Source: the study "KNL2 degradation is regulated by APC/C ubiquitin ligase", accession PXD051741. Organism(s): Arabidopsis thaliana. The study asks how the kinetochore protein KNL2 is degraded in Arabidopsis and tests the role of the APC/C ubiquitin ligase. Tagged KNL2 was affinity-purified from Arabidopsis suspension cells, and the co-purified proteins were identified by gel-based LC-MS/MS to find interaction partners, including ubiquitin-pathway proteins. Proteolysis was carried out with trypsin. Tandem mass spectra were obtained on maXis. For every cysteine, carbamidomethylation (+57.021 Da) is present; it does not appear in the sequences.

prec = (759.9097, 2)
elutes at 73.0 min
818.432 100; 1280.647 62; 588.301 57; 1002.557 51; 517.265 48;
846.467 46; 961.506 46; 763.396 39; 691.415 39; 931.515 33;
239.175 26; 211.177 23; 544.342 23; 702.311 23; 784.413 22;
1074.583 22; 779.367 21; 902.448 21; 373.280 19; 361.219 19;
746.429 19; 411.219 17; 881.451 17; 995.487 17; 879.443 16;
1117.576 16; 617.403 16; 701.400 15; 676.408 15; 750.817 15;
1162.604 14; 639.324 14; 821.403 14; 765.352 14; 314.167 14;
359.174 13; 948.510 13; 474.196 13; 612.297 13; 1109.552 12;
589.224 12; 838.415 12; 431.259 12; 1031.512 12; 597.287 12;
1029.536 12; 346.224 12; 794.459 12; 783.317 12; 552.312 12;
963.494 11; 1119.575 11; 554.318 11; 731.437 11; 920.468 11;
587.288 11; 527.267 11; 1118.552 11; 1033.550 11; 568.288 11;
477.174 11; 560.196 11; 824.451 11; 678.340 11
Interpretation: [+26.0157]-IVYDAIGTLADSVR (0.40)
Assigned peaks:
818.432 100 y8; 1280.647 62 y12; 588.301 57 b5; 1002.557 51 y10; 517.265 48 b4;
846.467 46 ?; 961.506 46 ?; 763.396 39 ?; 691.415 39 ?; 931.515 33 y9;
239.175 26 b2; 211.177 23 a2; 544.342 23 ?; 702.311 23 ?; 784.413 22 ?;
1074.583 22 ?; 779.367 21 ?; 902.448 21 ?; 373.280 19 ?; 361.219 19 y3;
746.429 19 ?; 411.219 17 ?; 881.451 17 ?; 995.487 17 ?; 879.443 16 ?;
1117.576 16 y11; 617.403 16 ?; 701.400 15 ?; 676.408 15 ?; 750.817 15 ?;
1162.604 14 ?; 639.324 14 ?; 821.403 14 ?; 765.352 14 ?; 314.167 14 ?;
359.174 13 ?; 948.510 13 ?; 474.196 13 ?; 612.297 13 ?; 1109.552 12 ?;
589.224 12 ?; 838.415 12 ?; 431.259 12 ?; 1031.512 12 ?; 597.287 12 ?;
1029.536 12 ?; 346.224 12 ?; 794.459 12 ?; 783.317 12 ?; 552.312 12 ?;
963.494 11 ?; 1119.575 11 ?; 554.318 11 ?; 731.437 11 ?; 920.468 11 ?;
587.288 11 ?; 527.267 11 ?; 1118.552 11 ?; 1033.550 11 ?; 568.288 11 ?;
477.174 11 ?; 560.196 11 ?; 824.451 11 ?; 678.340 11 ?